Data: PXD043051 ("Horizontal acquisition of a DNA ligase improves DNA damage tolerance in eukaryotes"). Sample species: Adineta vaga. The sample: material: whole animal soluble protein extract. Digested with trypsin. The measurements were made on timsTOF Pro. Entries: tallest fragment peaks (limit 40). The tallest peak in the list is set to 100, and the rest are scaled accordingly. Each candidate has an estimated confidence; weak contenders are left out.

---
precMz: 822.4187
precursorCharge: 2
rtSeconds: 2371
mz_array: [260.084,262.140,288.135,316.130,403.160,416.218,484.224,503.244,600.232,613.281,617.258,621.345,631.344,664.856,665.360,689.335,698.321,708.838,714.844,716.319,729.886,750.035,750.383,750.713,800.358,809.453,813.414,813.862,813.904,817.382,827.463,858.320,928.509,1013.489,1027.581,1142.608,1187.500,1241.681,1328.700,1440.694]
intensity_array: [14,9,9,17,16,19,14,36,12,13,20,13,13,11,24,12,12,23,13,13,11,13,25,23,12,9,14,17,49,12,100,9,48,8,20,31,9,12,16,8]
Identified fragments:
| m/z | ion |
|---|---|
| 827.463 | y8 |
| 813.904 | prec-NH3++ |
| 928.509 | y9 |
| 503.244 | y5 |
| 1142.608 | y11 |
| 617.258 | b5 |
| 1027.581 | y10 |
| 416.218 | y4 |
| 316.130 | b2 |
| 1328.700 | y13 |
| 403.160 | b3 |
| 484.224 | b4-H2O |
| 813.414 | prec-H2O++ |
| 621.345 | y12++ |
| 631.344 | y6 |
| 716.319 | b6 |
| 698.321 | b6-H2O |
| 1241.681 | y12 |
| 817.382 | b7 |
| 664.856 | y13++ |
| 288.135 | a2 |
| 809.453 | y8-H2O |
| 1013.489 | b9 |
| 1440.694 | b13 |
Interpretation: WESVDVTPVKSPDGK (firm)
Molecular formula: C73H114N18O25; Monoisotopic mass: 1642.8203 Da; Share of listed intensity explained: 69%; Bonds covered: 10 of 14; Order not fixed by the main ion series: W1-E2, P8-V9, P12-D13, G14-K15